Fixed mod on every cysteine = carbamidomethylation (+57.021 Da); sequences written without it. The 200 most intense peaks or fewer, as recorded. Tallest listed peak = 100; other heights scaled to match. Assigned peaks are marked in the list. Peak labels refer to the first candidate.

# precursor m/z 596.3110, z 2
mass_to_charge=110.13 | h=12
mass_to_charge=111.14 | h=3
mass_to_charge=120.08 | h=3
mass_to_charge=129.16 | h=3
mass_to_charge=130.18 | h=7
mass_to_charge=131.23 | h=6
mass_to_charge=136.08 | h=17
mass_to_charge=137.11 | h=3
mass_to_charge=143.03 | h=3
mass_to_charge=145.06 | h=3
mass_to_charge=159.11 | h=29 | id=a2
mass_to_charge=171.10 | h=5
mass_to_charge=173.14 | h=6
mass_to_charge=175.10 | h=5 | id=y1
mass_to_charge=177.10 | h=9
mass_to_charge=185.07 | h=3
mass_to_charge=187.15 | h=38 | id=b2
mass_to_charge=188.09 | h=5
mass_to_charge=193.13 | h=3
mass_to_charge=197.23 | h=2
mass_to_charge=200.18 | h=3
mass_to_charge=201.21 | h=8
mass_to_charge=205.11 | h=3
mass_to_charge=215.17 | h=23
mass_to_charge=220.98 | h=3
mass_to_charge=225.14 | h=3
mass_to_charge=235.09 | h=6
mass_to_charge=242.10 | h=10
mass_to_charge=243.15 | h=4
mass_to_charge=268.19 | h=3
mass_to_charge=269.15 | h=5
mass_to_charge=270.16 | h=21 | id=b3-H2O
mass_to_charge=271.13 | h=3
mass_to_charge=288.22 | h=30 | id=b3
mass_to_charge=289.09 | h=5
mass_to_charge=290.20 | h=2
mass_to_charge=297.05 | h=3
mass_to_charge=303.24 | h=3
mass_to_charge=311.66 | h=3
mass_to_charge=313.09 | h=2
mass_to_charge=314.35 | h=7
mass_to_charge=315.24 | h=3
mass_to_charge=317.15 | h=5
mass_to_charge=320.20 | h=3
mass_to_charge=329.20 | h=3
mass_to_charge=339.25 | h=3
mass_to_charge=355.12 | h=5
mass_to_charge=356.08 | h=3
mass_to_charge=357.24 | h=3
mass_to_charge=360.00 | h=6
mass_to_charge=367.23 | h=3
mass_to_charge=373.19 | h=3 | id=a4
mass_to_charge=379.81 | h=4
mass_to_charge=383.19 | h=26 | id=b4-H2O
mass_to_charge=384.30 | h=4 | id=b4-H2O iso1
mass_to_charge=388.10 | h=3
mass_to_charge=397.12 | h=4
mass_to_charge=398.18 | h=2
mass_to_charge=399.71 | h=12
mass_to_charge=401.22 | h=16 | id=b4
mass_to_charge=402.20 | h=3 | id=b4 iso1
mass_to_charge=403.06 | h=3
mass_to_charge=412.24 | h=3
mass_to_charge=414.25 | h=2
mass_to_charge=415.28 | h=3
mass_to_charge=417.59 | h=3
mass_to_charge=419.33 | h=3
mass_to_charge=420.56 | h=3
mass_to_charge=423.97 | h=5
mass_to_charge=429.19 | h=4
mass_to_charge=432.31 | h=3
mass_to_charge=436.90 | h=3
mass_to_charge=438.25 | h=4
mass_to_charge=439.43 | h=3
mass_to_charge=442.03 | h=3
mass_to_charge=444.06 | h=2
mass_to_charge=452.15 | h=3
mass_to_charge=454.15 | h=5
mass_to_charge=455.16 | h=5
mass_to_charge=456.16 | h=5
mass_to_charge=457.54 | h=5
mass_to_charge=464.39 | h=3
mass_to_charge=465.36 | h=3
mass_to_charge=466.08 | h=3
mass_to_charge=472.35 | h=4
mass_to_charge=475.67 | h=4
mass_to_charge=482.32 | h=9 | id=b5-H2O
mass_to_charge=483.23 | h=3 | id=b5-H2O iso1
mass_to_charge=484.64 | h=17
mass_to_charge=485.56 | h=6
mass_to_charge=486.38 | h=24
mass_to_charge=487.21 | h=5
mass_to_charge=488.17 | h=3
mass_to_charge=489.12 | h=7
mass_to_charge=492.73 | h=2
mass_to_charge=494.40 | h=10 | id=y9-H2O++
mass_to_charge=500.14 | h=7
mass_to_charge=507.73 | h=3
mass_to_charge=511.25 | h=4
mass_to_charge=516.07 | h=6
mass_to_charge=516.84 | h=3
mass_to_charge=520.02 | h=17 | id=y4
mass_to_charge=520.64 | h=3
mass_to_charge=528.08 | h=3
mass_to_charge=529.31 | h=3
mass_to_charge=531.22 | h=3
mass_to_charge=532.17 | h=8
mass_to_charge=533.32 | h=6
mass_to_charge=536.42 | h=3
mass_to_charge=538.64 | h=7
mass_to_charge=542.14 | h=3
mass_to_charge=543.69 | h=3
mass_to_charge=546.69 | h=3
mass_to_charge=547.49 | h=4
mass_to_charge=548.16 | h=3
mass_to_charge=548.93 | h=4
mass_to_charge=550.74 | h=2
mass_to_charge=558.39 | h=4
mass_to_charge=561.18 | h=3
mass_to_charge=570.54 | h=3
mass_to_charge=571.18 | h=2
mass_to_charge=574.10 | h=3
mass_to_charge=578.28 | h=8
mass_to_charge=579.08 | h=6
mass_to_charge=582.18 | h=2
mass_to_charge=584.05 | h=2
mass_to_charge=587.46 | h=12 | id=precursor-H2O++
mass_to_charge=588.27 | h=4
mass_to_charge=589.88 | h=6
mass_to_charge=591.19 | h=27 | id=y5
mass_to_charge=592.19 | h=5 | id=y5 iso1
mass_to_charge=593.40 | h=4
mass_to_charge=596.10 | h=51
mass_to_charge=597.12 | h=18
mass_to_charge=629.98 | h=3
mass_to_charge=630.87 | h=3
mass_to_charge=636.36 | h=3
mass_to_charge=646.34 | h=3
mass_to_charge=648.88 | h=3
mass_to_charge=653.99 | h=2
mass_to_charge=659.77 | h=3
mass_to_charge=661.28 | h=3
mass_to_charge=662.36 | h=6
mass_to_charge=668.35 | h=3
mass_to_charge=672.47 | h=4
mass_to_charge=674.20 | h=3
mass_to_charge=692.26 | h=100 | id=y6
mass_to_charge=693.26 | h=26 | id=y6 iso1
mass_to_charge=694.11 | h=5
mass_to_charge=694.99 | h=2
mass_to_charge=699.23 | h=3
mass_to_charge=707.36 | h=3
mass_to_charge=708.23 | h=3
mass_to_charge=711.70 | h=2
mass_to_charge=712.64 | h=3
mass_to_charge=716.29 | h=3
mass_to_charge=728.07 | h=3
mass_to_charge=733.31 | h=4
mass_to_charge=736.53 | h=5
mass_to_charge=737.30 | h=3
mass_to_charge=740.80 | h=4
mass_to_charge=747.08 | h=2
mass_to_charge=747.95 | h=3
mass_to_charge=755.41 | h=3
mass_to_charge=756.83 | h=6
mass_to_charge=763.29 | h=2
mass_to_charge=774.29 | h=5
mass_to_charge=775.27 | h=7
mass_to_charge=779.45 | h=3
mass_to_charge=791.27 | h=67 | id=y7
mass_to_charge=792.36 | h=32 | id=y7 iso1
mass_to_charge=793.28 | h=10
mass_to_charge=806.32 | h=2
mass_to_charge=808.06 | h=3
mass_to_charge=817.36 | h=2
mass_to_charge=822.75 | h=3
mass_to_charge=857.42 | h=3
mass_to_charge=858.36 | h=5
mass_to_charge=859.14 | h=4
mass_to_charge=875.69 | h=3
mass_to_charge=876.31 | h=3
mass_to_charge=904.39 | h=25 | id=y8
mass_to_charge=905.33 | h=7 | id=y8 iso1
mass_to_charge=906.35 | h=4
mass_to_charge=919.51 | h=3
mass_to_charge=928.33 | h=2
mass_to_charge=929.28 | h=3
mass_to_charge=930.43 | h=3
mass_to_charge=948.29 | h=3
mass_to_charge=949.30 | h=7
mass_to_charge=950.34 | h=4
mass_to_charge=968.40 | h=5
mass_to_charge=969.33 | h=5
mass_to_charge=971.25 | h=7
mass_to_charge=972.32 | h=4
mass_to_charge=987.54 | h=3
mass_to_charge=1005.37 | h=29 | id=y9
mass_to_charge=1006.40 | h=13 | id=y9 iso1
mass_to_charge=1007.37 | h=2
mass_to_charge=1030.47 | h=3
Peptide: SVTLVTACGQR
Certainty: 99%
Chemical formula: C48H86N16O17S
Mass error: -0.3 ppm
Explained intensity: 41%
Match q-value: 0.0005

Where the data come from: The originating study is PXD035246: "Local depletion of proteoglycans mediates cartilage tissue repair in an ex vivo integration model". Organism: Sus scrofa domesticus. Sample conditions: material: articular cartilage explant; medium: SILAC DMEM with 10% dialyzed FBS, heavy arginine and lysine. The sample was digested using trypsin. The measurements used Orbitrap Fusion Lumos as the mass spectrometer and HCD for fragmentation. MS2 resolution: low (0.5 m/z tolerance).